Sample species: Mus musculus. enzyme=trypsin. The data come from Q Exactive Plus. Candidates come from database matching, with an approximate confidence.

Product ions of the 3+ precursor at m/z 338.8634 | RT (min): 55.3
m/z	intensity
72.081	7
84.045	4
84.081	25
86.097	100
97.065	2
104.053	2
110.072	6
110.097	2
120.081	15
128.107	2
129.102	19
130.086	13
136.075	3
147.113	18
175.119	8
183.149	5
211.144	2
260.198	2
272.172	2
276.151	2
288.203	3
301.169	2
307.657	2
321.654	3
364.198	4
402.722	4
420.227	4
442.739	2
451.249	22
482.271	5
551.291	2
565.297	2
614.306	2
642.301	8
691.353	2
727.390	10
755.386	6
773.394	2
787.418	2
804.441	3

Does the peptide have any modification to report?
Yes, namely carbamidomethylation on C6.

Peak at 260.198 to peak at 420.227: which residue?
With a residue mass of 160.031, cysteine (C) with carbamidomethylation matches the gap of 160.029.

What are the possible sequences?
  IPLRDC[+57.0215]LK	0.99

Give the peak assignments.
84.081	K-NH3 immonium
86.097	L/I immonium
129.102	y1-H2O
130.086	y1-NH3
147.113	y1
183.149	a2
211.144	b2
260.198	y2
301.169	y7^3
402.722	y6^2
420.227	y3
442.739	y7-NH3^2
451.249	y7^2
482.271	internal PLRD
642.301	internal PLRDC[+57.0215]
691.353	y5
727.390	a6
755.386	b6
787.418	y6-NH3
804.441	y6